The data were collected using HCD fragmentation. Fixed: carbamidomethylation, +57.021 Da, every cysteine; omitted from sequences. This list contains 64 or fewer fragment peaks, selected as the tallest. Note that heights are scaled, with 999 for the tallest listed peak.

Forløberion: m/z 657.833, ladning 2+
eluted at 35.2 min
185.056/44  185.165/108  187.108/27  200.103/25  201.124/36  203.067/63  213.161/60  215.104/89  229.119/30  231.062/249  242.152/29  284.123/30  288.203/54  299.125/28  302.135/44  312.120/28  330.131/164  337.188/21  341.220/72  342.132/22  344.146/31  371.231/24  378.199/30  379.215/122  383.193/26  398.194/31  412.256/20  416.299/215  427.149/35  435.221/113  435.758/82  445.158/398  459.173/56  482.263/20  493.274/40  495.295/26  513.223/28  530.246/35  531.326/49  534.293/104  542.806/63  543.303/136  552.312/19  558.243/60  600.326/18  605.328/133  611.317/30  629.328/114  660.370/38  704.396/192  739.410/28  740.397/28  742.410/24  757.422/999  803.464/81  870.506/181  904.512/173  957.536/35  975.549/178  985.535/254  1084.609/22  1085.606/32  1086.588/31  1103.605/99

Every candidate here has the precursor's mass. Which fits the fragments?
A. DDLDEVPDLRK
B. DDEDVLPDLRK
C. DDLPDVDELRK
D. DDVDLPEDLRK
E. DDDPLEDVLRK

Answer: D

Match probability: 99%
Fragment ions: [(757.422, "y6"), (445.158, "b4"), (985.535, "y8"), (231.062, "b2"), (416.299, "y3"), (870.506, "y7"), (330.131, "b3"), (379.215, "y6 2+"), (534.293, "y9-NH3 2+"), (215.104, "internal-DV"), (435.758, "y7 2+"), (542.806, "y9 2+"), (203.067, "a2"), (558.243, "b5"), (531.326, "y4"), (302.135, "a3"), (493.274, "y8 2+"), (660.370, "y5"), (201.124, "internal-DL-CO"), (427.149, "b4-H2O"), (530.246, "a5"), (611.317, "internal-PEDLR"), (229.119, "internal-DL"), (739.410, "y6-H2O"), (740.397, "y6-NH3"), (312.120, "b3-H2O"), (187.108, "internal-DV-CO"), (1084.609, "y9"), (342.132, "internal-PED")]